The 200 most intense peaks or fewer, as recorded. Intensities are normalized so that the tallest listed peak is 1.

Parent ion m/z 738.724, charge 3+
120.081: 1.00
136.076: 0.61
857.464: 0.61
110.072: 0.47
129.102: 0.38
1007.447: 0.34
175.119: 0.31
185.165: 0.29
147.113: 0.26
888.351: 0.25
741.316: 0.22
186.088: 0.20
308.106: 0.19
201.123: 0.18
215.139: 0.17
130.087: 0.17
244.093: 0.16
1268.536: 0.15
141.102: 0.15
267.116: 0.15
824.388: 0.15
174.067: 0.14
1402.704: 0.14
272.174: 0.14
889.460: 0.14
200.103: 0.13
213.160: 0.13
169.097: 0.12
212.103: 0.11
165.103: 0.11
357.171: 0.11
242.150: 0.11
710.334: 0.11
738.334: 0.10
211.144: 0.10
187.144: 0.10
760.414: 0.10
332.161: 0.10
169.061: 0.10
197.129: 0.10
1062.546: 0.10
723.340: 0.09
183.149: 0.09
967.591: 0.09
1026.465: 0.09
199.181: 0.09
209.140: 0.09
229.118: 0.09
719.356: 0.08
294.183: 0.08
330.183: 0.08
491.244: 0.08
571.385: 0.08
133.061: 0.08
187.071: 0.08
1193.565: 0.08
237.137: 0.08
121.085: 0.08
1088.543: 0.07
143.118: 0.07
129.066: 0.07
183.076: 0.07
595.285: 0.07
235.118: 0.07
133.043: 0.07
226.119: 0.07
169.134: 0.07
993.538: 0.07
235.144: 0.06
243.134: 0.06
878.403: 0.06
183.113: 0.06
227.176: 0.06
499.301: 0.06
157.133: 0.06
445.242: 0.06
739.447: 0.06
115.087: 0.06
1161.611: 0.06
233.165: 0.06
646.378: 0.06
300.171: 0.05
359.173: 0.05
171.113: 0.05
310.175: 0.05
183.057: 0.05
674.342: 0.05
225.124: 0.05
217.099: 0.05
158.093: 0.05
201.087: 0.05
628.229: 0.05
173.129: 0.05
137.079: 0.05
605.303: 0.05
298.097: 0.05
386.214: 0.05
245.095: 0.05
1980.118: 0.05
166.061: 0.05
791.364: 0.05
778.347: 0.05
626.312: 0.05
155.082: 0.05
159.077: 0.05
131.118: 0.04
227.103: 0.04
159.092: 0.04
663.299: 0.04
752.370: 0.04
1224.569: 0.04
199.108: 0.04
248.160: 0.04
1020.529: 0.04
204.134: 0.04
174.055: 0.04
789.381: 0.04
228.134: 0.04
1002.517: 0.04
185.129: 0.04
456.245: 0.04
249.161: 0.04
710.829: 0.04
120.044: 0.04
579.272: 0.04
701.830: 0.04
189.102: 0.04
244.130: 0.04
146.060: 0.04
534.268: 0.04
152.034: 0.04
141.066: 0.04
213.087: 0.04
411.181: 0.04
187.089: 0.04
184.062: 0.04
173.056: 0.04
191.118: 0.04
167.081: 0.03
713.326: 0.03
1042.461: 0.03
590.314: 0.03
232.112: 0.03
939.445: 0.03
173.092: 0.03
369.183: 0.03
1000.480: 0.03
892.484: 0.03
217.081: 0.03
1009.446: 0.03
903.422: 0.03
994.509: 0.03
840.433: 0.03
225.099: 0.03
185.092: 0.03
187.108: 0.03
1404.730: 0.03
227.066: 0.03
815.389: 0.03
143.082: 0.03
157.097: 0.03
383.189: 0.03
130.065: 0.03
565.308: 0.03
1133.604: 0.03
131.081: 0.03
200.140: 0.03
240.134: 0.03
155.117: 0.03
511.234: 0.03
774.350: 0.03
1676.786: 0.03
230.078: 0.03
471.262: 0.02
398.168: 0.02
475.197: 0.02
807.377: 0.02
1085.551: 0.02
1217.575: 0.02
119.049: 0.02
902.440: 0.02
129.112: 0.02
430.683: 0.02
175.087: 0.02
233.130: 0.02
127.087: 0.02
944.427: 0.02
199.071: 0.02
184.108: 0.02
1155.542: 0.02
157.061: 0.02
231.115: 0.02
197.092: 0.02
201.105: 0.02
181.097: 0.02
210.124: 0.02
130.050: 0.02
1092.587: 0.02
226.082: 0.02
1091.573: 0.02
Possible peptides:
1. VLDQIDKPGDLYPNFINPR	99%
Elemental formula: C101H156N26O30
Theoretical neutral mass: 2213.1481 Da
Intensity explained: 26%
Precursor neutral mass: 2213.150 Da
Assigned peaks:
175.119,y1 +R
272.174,y2 +P
386.214,y3 +N
499.301,y4 +I
646.378,y5 +F
760.414,y6 +N
857.464,y7 +P
1020.529,y8 +Y
1133.604,y9 +L
1402.704,y12 +PGD
213.160,b2 +VL
456.245,b4 +DQ
158.093,y1-NH3
369.183,y3-NH3
840.433,y7-NH3
310.175,b3-H2O
892.484,b8-NH3
719.356,b13-NH3 2+
185.165,a2
359.173,int PNF
120.081,Imm-F
129.112,Imm-R
136.076,Imm-Y
121.085,Imm-F 13C
137.079,Imm-Y 13C

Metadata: Species listed for the study: Spodoptera frugiperda and Trichoplusia ni. Recorded for this sample: strain: Sf21; material: cells; extract: tryptic peptides, high pH reversed-phase prefractionated; method: MaxQuant Andromeda peak list, HCD FTMS. Proteins were cut into peptides with trypsin. The software merged each recognised isotope cluster into one peak at charge 1.